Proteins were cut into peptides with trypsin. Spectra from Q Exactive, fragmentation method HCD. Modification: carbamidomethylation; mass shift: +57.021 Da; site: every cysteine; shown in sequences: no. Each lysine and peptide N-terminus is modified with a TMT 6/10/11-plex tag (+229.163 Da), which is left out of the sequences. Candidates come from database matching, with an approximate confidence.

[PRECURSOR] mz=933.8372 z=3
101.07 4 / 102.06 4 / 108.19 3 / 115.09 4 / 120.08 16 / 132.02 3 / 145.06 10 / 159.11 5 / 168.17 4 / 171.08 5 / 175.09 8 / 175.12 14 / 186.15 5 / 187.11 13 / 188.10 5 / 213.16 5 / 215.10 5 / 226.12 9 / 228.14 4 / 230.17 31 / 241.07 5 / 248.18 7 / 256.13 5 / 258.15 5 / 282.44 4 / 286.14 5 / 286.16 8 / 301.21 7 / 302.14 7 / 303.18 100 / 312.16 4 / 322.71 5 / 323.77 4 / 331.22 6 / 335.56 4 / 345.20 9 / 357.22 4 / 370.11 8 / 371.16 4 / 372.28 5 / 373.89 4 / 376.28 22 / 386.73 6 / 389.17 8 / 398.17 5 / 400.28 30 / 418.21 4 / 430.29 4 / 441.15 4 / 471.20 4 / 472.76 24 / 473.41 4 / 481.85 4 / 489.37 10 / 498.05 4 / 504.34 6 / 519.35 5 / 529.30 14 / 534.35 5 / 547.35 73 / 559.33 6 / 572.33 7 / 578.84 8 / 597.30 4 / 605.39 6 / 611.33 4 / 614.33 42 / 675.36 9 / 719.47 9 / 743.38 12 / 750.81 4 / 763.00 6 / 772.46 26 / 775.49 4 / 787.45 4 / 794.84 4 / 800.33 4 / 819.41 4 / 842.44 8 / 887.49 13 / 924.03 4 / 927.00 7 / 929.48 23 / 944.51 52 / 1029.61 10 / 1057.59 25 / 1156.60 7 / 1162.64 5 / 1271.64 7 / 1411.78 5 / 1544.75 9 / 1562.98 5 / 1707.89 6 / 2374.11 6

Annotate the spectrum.
immonium Q: 101.07
immonium E: 102.06
immonium F: 120.08
VS-CO internal: 159.11
y1: 175.12
VS internal: 187.11
LV internal: 213.16
VD internal: 215.10
PQ internal: 226.12
VQ internal: 228.14
whole tag: 230.17
N[Deamidated]GL internal: 286.14
y2-NH3: 286.16
b1: 301.21
SVD internal: 302.14
y2: 303.18
PVD internal: 312.16
a2: 372.28
SSVD internal: 389.17
PQN[Deamidated]G internal: 398.17
b2: 400.28
y3: 418.21
a3: 519.35
b3: 547.35
y5-NH3: 597.30
y5: 614.33
y6: 743.38
b5: 772.46
y7: 842.44
b6: 887.49
y8: 929.48
b7: 944.51
a8: 1029.61
b8: 1057.59
y10: 1156.60
y11: 1271.64

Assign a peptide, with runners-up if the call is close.
AVFPQN[Deamidated]GLVVSSVDVQSVEPVDQR
How sure: 99%
Next best: -